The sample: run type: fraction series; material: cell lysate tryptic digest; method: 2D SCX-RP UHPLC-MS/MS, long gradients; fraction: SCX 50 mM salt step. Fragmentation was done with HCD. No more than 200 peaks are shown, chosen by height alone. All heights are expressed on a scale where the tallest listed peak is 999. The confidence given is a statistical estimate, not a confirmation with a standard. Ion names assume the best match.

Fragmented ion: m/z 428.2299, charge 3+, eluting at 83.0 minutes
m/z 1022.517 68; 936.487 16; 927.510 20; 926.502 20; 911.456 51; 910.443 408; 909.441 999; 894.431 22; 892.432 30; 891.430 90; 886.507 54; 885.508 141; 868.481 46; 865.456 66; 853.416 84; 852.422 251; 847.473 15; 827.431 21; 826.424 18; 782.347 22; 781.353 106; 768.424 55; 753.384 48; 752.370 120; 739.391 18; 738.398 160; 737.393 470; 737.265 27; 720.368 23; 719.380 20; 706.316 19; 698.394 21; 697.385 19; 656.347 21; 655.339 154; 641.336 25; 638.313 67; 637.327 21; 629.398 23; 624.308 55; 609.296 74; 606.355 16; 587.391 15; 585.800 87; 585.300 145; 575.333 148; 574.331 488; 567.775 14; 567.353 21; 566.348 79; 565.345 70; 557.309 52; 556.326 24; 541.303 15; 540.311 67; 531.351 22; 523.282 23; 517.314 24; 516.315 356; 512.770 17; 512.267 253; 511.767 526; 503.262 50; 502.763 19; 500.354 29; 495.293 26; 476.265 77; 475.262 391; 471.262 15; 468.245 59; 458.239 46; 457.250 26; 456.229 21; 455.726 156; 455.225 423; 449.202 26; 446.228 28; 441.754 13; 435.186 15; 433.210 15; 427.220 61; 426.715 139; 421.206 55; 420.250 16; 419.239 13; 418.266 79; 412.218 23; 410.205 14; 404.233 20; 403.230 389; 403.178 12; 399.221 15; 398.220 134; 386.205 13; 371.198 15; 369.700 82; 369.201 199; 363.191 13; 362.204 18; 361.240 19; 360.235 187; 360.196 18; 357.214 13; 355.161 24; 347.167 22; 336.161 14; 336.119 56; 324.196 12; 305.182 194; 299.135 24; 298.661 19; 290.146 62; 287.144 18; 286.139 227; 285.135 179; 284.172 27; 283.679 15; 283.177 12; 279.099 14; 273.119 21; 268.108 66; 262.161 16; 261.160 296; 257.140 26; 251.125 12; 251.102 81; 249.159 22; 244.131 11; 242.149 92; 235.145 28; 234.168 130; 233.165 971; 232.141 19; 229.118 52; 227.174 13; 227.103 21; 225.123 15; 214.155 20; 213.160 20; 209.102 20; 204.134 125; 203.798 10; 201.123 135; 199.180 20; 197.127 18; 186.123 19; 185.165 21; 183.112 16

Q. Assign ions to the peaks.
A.
* 186.123 = y2-H2O
* 204.134 = y2
* 233.165 = a2
* 234.168 = a2 isotope
* 251.102 = internal DY-CO
* 261.160 = b2
* 262.161 = b2 isotope
* 279.099 = internal DY
* 286.139 = internal LGD
* 287.144 = internal LGD isotope
* 336.119 = internal GDY
* 360.196 = y6-H2O++
* 360.235 = y3
* 361.240 = y3 isotope
* 369.201 = y6++
* 369.700 = y6++ isotope
* 433.210 = internal FLGD
* 435.186 = internal GDYV
* 449.202 = internal LGDY
* 455.225 = y8++
* 455.726 = y8++ isotope
* 456.229 = y8++ 2nd isotope
* 457.250 = y4-H2O
* 458.239 = y4-NH3
* 475.262 = y4
* 476.265 = y4 isotope
* 502.763 = y9-H2O++
* 511.767 = y9++
* 512.267 = y9++ isotope
* 512.770 = y9++ 2nd isotope
* 557.309 = y5-NH3
* 574.331 = y5
* 575.333 = y5 isotope
* 585.300 = y10++
* 585.800 = y10++ isotope
* 719.380 = y6-H2O
* 720.368 = y6-NH3
* 737.393 = y6
* 738.398 = y6 isotope
* 852.422 = y7
* 891.430 = y8-H2O
* 892.432 = y8-H2O isotope
* 909.441 = y8
* 910.443 = y8 isotope
* 1022.517 = y9

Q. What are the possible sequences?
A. LFLGDYVDRGK
Probability correct: 0.99

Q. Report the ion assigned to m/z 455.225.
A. m/z 455.225 is y8++: the last 8 residues (GDYVDRGK), charge 2+.

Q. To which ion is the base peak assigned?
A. m/z 909.441 is due to y8, that is, the last 8 residues (GDYVDRGK), charge 1+.